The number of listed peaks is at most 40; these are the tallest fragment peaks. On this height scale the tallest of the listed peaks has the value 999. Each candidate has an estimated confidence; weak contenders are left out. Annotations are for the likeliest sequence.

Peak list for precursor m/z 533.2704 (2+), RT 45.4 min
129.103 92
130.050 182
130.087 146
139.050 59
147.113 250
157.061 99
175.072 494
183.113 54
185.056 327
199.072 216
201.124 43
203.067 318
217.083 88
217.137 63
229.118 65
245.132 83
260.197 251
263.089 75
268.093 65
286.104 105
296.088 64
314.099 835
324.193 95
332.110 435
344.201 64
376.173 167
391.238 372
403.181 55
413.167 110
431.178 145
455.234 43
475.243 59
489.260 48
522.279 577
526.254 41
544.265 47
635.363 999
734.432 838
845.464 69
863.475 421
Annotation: 147.113 = y1, 260.197 = y2, 391.238 = y3, 522.279 = y4, 635.363 = y5, 734.432 = y6, 863.475 = y7, 203.067 = b2, 332.110 = b3, 431.178 = b4, 544.265 = b5, 129.103 = y1-H2O, 130.087 = y1-NH3, 845.464 = y7-H2O, 185.056 = b2-H2O, 314.099 = b3-H2O, 413.167 = b4-H2O, 526.254 = b5-H2O, 175.072 = a2, 403.181 = a4, 199.072 = int(SE-H2O), 201.124 = int(EV-CO), 217.083 = int(SE), 217.137 = int(LM-CO), 229.118 = int(EV), 245.132 = int(LM), 263.089 = int(MM), 344.201 = int(VLM), 376.173 = int(LMM), 475.243 = int(VLMM), 489.260 = int(LMMI)
Proposed sequence: DSEVLMMIK (very strong)
Error: +1.5 ppm | Protein match: Protein CutA (CUTA, O60888) | Location: 116-124

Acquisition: The sample derives from Homo sapiens. Spectra were acquired by HCD fragmentation.